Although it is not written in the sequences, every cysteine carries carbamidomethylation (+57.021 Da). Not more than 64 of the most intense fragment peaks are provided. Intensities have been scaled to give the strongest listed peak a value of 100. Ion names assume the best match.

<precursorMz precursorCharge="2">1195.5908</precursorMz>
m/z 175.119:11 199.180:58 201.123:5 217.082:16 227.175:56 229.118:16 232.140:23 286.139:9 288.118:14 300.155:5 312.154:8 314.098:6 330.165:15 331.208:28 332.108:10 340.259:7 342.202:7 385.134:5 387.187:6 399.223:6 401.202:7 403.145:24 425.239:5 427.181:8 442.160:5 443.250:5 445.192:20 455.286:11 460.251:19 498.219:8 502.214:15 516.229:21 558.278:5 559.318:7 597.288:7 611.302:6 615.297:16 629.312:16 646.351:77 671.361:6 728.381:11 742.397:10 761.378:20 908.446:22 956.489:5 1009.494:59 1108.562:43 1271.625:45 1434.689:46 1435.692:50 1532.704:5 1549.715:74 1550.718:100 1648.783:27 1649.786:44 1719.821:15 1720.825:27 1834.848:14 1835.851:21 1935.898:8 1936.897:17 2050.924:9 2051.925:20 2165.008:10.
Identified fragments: y(1) at 175.12, a(2) at 199.18, internal VT at 201.12, internal DT at 217.08, b(2) at 227.18, internal LD at 229.12, y(2) at 232.14, internal DAV at 286.14, internal TDA at 288.12, internal LDT-H2O at 312.15, internal DTD-H2O at 314.10, internal LDT at 330.17, y(3) at 331.21, internal DTD at 332.11, b(3) at 340.26, internal ILD at 342.20, internal TDAV at 387.19, internal DTDA at 403.15, internal DYY at 442.16, internal ILDT at 443.25, internal LDTD at 445.19, b(4) at 455.29, y(4) at 460.25, y(5) at 559.32, y(6) at 646.35, b(6) at 671.36, b(7) at 742.40, y(7) at 761.38, y(8) at 908.45, b(9) at 956.49, y(9) at 1009.49, y(10) at 1108.56, y(11) at 1271.63, y(12) at 1434.69, y(12) M+1 at 1435.69, y(13) at 1549.72, y(13) M+1 at 1550.72, y(14) at 1648.78, y(14) M+1 at 1649.79, y(15) at 1719.82, y(15) M+1 at 1720.83, y(16) at 1834.85, y(16) M+1 at 1835.85, y(17) at 1935.90, y(17) M+1 at 1936.90, y(18) at 2050.92, y(18) M+1 at 2051.93
Rank 1: LILDTDAVDYYVTFDSVEVGR [0.99]
Modifications: none | Backbone bonds with an ion: 19 of 20 | Protein match: Periplasmic sugar-binding protein (rbsB, B5Y8T2) | Protein positions: 122-142 | Observed mass: 2389.167 Da | Order not fixed by the main ion series: none

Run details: Sample details: organism: SEM1b microbial consortium (Ruminiclostridium thermocellum, Coprothermobacter proteolyticus, Methanothermobacter thermautotrophicus and others); material: cells from culture; medium: spruce cellulose medium; time: 13 h. The sample was digested using trypsin. MS2 spectra: HCD, acquired on Q Exactive.